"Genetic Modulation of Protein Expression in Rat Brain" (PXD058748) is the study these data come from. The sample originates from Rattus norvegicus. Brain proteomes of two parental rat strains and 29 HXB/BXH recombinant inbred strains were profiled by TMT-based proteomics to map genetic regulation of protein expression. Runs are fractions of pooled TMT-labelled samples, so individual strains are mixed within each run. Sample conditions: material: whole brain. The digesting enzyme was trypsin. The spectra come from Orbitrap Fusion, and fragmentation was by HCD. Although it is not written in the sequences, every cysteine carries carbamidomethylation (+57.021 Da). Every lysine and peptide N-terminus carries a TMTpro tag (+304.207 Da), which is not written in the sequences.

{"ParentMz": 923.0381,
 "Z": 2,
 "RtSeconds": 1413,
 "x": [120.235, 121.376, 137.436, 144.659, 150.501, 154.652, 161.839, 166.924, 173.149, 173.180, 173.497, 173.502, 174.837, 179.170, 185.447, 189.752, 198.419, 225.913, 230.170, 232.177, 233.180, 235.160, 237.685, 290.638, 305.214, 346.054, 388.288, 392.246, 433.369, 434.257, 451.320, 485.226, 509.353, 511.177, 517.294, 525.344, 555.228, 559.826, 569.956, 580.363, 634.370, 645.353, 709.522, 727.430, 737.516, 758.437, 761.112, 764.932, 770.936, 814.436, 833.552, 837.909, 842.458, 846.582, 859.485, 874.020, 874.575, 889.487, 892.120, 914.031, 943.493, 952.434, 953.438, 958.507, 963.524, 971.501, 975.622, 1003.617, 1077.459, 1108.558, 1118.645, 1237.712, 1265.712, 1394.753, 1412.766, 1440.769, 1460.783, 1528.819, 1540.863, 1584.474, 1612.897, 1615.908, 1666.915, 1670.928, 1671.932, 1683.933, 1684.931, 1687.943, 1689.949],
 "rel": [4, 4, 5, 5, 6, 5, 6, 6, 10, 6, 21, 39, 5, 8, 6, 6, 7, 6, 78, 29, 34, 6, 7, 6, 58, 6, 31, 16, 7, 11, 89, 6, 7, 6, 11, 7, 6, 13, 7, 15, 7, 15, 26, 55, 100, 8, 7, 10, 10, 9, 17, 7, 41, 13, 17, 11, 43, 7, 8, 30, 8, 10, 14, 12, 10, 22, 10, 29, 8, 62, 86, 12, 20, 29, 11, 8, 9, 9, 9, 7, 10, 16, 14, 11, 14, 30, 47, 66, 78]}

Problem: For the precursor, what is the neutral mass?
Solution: Using (m/z − 1.00728) × 2, the mass is 1844.062 Da.

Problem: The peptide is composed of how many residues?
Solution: Residues: 7.

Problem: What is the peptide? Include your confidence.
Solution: KHEDFEK (high)

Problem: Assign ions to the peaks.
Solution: cleaved tag 305.214, y1 451.320, b4²⁺ 559.826, y2 580.363, a1 709.522, y3 727.430, b1 737.516, y4 842.458, a2 846.582, b2 874.575, precursor-H2O²⁺ 914.031, y5 971.501, a3 975.622, b3 1003.617, y6 1108.558, b4 1118.645, a5 1237.712, b5 1265.712, b6 1394.753

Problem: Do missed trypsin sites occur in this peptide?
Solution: 1 found, after K1.

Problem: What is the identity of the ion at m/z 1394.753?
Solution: The peak at m/z 1394.753 comes from b6, that is, the first 6 residues (KHEDFE), charge 1+.

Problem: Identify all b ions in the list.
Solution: b1, b2, b3, b4, b5 and b6.